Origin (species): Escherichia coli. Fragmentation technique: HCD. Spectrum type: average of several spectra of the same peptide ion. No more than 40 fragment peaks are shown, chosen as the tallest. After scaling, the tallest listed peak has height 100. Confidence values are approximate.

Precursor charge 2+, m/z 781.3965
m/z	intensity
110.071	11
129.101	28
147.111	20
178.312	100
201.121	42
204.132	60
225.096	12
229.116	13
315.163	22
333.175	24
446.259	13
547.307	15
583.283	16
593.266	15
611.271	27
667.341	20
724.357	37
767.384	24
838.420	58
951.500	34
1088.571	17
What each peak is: y1 +K at 147.111; y2 +G at 204.132; y3 +E at 333.175; y4 +L at 446.259; y5 +T at 547.307; y7 +GY at 767.384; y8 +A at 838.420; y9 +I at 951.500; y10 +H at 1088.571; y13^2 +GTS at 667.341; b2 +DI at 229.116; b6 at 611.271; b7 +I at 724.357; y1-H2O at 129.101; y3-H2O at 315.163; b6-H2O at 593.266; a2 at 201.121; a6 at 583.283; internal-SH at 225.096; immonium H at 110.071
Shortlist:
1) DIGTSHIAGYTLEGK: confident, 99%
Calculated mass: 1560.7784 Da
Bonds covered: 10 of 14
Protein match: Erythronate-4-phosphate dehydrogenase (pdxB, P05459)
Position in protein: 249-263
Protein's organism: Escherichia coli
Order not fixed by the main ion series: D1-I2, G3-S5, G9-Y10